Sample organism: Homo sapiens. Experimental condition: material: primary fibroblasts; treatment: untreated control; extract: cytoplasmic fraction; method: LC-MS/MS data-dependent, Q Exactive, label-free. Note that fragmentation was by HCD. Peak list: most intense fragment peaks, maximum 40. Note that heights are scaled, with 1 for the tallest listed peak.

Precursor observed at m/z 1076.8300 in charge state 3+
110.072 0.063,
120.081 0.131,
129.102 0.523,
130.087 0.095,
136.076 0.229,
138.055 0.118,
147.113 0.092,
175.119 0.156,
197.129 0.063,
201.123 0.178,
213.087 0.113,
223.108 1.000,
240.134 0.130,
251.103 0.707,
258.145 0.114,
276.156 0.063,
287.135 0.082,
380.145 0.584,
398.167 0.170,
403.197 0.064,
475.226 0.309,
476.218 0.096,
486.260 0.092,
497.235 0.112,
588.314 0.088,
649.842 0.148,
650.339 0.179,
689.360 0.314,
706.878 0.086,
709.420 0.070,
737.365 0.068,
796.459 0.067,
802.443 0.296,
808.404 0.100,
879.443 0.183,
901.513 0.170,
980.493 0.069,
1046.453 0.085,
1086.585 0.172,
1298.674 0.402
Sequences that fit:
1. QEMAMAASSSSVEKSYELPDGQVITIGNER with an M+1 precursor, probability 80%
2. Q[Deamidated]EMAMAASSSSVEKSYELPDGQVITIGNER, probability 10%
Source protein: Putative beta-actin-like protein 3 (POTEKP, Q9BYX7); Residues: 225-254; Organism: Homo sapiens; Observed mass: 3227.468 Da (M+1 peak)
Matched peaks for the leading candidate: 380.145: int. SYE | 1298.674: y12 | 689.360: y6 | 475.226: y4 | 802.443: y7 | 136.076: imm Y | 650.339: y12++ 13C | 1086.585: y10 | 398.167: int. PDGQ | 901.513: y8 | 175.119: y1 | 649.842: y12++ | 497.235: int. PDGQV | 588.314: y5 | 287.135: y2-NH3